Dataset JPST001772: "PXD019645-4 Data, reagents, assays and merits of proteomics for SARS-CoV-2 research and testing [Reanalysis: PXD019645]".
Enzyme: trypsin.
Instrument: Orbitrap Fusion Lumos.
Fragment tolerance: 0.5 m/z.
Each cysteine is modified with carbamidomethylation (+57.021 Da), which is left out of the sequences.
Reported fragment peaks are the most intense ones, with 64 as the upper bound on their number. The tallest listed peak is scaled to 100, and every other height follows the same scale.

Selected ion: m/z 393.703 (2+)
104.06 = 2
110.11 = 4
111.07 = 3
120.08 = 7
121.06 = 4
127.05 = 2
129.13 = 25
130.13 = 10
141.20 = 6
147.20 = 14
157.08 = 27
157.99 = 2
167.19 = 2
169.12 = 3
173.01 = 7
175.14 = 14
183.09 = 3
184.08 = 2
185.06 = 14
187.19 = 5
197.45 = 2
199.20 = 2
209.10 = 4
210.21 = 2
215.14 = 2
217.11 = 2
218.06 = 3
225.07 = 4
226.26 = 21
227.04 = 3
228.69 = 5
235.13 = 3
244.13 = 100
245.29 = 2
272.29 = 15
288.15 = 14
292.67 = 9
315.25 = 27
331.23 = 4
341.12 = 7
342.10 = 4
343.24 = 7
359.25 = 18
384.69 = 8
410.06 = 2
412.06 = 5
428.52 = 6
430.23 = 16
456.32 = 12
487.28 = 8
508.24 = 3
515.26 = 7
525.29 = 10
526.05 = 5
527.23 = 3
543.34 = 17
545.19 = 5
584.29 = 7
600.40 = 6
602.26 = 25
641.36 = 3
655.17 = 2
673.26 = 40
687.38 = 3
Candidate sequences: {"LAGDDAPK": "99%"}
Calculated mass: 785.3919 Da
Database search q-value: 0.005
Stretches of unproven order: none
Fragment annotation:
129.13 y1-H2O
147.20 y1
157.08 a2
185.06 b2
226.26 y2-H2O
244.13 y2
315.25 y3
384.69 precursor-H2O^2
430.23 y4
525.29 b6-H2O
543.34 b6
545.19 y5
584.29 y6-H2O
602.26 y6
673.26 y7